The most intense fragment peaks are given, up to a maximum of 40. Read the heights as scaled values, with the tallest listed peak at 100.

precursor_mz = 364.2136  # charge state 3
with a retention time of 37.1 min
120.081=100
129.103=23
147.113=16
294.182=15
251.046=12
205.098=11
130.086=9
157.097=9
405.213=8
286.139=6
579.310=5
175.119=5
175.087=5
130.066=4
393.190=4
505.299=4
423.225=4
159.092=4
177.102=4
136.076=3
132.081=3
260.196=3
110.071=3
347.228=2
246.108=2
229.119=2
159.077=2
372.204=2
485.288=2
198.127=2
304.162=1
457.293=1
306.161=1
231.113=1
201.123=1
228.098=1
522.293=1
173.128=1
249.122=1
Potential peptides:
1. KGWITSASLK (prob. 99%)
Theoretical neutral mass: 1089.6182 Da
Error: +0.7 ppm
Explained intensity: 24%
Bonds covered: 6 of 9
Protein match: Lipoprotein (TPE_0459, S5ZSA3)
Measured neutral mass: 1089.619 Da
Residues the ladder does not order: K1-W3, S6-A7
Assigned peaks:
120.081=100 (?)
129.103=23 (y1-H2O)
147.113=16 (y1)
294.182=15 (?)
251.046=12 (?)
205.098=11 (?)
130.086=9 (y1-NH3)
157.097=9 (?)
405.213=8 (?)
286.139=6 (?)
579.310=5 (?)
175.119=5 (?)
175.087=5 (?)
130.066=4 (?)
393.190=4 (?)
505.299=4 (y5)
423.225=4 (?)
159.092=4 (imm. W)
177.102=4 (?)
136.076=3 (?)
132.081=3 (?)
260.196=3 (y2)
110.071=3 (?)
347.228=2 (y3)
246.108=2 (?)
229.119=2 (?)
159.077=2 (?)
372.204=2 (b3)
485.288=2 (b4)
198.127=2 (?)
304.162=1 (?)
457.293=1 (a4)
306.161=1 (?)
231.113=1 (?)
201.123=1 (y4-NH3^2+)
228.098=1 (?)
522.293=1 (?)
173.128=1 (?)
249.122=1 (?)

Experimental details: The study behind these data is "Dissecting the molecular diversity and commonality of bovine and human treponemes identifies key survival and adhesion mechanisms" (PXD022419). Sample details: organism: Treponema pedis; material: cell pellet. Protease for the digest: trypsin. Source instrument: Q Exactive.